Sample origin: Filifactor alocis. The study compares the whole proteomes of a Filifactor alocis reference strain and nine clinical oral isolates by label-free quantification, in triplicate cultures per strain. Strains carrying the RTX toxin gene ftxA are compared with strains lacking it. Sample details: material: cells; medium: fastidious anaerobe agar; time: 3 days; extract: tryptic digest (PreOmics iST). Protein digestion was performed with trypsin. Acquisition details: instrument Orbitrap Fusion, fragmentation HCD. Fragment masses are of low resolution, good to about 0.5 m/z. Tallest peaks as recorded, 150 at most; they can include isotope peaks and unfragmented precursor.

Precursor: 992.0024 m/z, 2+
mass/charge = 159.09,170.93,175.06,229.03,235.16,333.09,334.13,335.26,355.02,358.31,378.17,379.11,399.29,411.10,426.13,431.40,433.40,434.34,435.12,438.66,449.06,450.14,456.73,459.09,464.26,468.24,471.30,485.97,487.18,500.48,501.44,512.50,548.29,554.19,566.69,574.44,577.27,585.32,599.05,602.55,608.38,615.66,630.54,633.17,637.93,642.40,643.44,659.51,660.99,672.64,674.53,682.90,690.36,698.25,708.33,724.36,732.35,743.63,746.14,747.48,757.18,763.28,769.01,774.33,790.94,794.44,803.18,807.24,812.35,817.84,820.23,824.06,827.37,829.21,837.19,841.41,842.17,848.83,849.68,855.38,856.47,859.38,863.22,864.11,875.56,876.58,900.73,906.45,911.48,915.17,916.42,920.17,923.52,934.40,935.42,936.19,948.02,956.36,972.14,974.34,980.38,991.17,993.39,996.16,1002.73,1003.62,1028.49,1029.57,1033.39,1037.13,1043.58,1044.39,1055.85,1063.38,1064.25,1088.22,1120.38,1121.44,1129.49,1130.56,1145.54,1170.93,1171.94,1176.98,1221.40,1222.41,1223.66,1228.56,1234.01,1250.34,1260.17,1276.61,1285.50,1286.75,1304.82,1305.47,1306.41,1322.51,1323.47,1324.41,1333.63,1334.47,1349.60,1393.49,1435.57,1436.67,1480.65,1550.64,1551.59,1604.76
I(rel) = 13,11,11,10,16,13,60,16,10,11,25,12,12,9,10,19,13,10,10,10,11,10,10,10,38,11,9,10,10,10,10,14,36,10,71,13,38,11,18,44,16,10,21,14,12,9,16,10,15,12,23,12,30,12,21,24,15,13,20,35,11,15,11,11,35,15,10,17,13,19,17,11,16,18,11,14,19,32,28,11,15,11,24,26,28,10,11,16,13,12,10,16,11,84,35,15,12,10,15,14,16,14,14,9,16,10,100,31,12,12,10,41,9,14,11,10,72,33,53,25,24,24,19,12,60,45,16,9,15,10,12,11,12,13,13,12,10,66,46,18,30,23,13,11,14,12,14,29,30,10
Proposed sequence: GIYVDITTGEPLFLSDDK
Match probability: 99%
Modified residues: none
Theoretical neutral mass: 1981.9884 Da
Explained intensity: 27%
Bond coverage: 13 of 17
Taxon: Filifactor alocis
Precursor neutral mass: 1981.990 Da
Residues whose order the peaks leave open: G1-I2, S15-K18
Annotation: 464.26 -> y4; 577.27 -> y5; 724.36 -> y6; 837.19 -> y7; 934.40 -> y8; 1063.38 -> y9; 1120.38 -> y10; 1221.40 -> y11; 1322.51 -> y12; 1435.57 -> y13; 1550.64 -> y14; 170.93 -> b2; 334.13 -> b3; 548.29 -> b5; 863.22 -> b8; 935.42 -> y8 iso1; 1064.25 -> y9 iso1; 1121.44 -> y10 iso1; 1222.41 -> y11 iso1; 1323.47 -> y12 iso1; 1436.67 -> y13 iso1; 1551.59 -> y14 iso1